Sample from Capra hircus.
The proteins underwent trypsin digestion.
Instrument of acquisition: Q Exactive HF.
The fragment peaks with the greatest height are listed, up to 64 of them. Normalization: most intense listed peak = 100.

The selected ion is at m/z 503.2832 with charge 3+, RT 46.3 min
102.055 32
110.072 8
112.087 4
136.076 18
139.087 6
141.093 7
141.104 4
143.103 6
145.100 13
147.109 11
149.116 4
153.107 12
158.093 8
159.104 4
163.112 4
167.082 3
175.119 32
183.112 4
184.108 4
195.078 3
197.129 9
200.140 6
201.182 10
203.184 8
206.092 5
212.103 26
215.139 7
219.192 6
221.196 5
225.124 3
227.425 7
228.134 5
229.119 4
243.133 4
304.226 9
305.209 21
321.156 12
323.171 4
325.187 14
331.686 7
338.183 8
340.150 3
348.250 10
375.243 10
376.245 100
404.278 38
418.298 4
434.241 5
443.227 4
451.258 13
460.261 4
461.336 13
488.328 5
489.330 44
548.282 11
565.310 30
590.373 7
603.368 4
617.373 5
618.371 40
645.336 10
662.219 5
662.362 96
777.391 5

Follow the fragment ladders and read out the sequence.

The neutral mass is 1506.828 Da for the 3+ precursor at m/z 503.2832.

y ladder from the C-terminus, baseline water + proton = 19.018:
y1 175.119: +156.101 = R
y2 338.183: +163.064 = Y
y3 451.258: +113.075 = L/I
y4 565.310: +114.052 = N
y5 662.362: +97.052 = P
y6 777.391: +115.029 = D
Step from the final y ion to the whole peptide (MH+): 730.44 = an open gap

Starting from a proton (1.007), the b series reads from the N-terminus:
b1 376.245: +375.238 = A with the terminal +304.21
b2 489.330: +113.085 = L/I
b3 618.371: +129.041 = E

Across the two ladders, b 618.371 to the complement of y 777.391: 113.08 = L/I

So the match is (+304.21)-ALELDPNLYR, and its mass works out to 1506.835 Da. The masses do not tell L from I, so that choice is not read from the ladders.

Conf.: secure, 99%
Ion assignments: 376.245 b1, 662.362 y5, 489.330 b2, 618.371 b3, 102.055 Imm-E, 175.119 y1, 565.310 y4, 212.103 int PN, 136.076 Imm-Y, 325.187 int PNL, 451.258 y3, 461.336 a2, 321.156 y2-17, 548.282 y4-17, 645.336 y5-17, 348.250 a1, 338.183 y2, 158.093 y1-17, 331.686 y5(2+), 215.139 int LE-28, 590.373 a3, 200.140 int NL-28, 228.134 int NL, 434.241 y3-17, 777.391 y6, 229.119 int LD, 243.133 int LE, 112.087 Imm-R-17, 184.108 int PN-28, 323.171 y5-17(2+), 225.124 int LE-18